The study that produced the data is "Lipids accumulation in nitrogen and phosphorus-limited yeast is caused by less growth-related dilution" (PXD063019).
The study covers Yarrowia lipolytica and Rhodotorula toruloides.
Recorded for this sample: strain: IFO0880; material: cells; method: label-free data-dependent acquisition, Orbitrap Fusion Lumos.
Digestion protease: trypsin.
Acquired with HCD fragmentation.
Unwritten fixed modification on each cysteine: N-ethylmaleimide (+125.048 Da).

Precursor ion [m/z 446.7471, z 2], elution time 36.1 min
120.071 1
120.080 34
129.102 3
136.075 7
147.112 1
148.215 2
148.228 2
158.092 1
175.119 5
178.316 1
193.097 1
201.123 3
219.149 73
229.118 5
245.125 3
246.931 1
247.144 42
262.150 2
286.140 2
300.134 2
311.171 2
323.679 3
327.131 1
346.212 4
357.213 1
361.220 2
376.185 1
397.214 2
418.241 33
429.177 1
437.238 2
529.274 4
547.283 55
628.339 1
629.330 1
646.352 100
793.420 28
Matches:
- VFVEGVSR (confidence 99%)
Modified residues: none
Molecular formula: C40H65N11O12
Monoisotopic mass: 891.4814 Da
Intensity explained: 93%
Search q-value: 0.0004
Precursor neutral mass: 891.480 Da
Fragment ions: imm F at 120.08, y1-NH3 at 158.09, y1 at 175.12, internal VE-CO at 201.12, a2 at 219.15, internal VE at 229.12, y2-NH3 at 245.13, b2 at 247.14, y2 at 262.15, internal VEG at 286.14, y6^2+ at 323.68, b3 at 346.21, y3 at 361.22, internal FVE at 376.19, y7^2+ at 397.21, y4 at 418.24, y5-H2O at 529.27, y5 at 547.28, y6-H2O at 628.34, y6-NH3 at 629.33, y6 at 646.35, y7 at 793.42